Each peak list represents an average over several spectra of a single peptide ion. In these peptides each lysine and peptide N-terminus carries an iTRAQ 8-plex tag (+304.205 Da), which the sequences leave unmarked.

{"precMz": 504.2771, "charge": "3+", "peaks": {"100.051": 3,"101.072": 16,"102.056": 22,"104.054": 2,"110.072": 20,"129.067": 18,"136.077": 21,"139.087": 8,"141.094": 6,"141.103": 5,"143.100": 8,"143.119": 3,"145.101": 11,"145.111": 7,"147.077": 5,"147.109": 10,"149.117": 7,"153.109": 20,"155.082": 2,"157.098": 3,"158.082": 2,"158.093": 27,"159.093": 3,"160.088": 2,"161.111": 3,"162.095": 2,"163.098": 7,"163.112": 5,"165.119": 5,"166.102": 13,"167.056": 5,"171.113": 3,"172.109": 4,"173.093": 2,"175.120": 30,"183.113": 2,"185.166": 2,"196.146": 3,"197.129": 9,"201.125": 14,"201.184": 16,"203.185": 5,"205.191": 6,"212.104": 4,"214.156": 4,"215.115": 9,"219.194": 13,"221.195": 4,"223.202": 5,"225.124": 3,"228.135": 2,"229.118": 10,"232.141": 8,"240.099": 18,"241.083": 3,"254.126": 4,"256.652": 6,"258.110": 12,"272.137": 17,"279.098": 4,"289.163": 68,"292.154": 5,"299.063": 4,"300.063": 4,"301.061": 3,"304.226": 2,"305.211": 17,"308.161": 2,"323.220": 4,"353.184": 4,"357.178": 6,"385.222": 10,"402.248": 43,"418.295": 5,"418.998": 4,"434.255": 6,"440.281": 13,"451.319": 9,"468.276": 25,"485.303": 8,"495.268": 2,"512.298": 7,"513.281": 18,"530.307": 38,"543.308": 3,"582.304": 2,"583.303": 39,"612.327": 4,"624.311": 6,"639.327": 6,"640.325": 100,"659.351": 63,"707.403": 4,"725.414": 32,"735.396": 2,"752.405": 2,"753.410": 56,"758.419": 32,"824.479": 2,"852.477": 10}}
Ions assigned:
y1+ +R: 175.120
y2+ +G: 232.141
y3+ +G: 289.163
y4+ +L: 402.248
y5+ +Q: 530.307
y6+ +E: 659.351
y7+ +V: 758.419
b1+ +Y: 468.276
b2+ +D: 583.303
b3+ +G: 640.325
b4+ +L: 753.410
b5+ +V: 852.477
y1-NH3+: 158.093
y2-NH3+: 215.115
y3-NH3+: 272.137
y4-NH3+: 385.222
y5-NH3+: 513.281
b4-H2O+: 735.396
a1+: 440.281
a3+: 612.327
a4+: 725.414
a5+: 824.479
internal GL-CO: 143.119
internal GL: 171.113
internal VE-CO: 201.125
internal LGG: 228.135
internal VE: 229.118
internal EQ-H2O: 240.099
internal EQ: 258.110
internal VEQ: 357.178
Q immonium: 101.072
E immonium: 102.056
Y immonium: 136.077
cleaved tag: 305.211
y1-NH3+ iso1: 159.093
Call: YDGLVEQLGGR
Estimated probability: 0.99
Chemical formula: C59[13C]7H107N18[15N]O21
Share of listed intensity explained: 68%
Protein's organism: Escherichia coli

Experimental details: Material from Escherichia coli was analysed. Spectra were acquired by HCD fragmentation.